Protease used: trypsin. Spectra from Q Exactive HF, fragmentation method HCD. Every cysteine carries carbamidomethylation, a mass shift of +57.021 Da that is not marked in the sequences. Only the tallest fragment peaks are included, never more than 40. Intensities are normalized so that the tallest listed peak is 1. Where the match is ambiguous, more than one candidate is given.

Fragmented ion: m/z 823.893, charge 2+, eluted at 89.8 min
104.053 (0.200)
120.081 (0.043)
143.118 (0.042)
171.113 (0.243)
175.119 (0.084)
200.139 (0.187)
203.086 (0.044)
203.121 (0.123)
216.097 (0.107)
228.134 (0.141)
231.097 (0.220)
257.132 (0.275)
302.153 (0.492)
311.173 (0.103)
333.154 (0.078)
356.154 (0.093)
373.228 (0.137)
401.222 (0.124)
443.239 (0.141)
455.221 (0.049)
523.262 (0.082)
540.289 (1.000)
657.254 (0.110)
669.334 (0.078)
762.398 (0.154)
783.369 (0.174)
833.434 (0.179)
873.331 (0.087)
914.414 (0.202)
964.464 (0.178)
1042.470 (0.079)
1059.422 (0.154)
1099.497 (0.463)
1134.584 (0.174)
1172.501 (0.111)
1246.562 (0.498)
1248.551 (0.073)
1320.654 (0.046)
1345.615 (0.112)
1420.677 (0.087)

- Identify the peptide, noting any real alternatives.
  VAMVFGQMNEPPGNR
Reliability: very strong

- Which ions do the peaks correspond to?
  175.119 y1; 443.239 y4; 540.289 y5; 669.334 y6; 783.369 y7; 914.414 y8; 1042.470 y9; 1099.497 y10; 1246.562 y11; 171.113 b2; 302.153 b3; 401.222 b4; 523.262 y5-NH3; 143.118 a2; 373.228 a4; 203.086 internal AM; 333.154 internal FGQ; 104.053 immonium M; 120.081 immonium F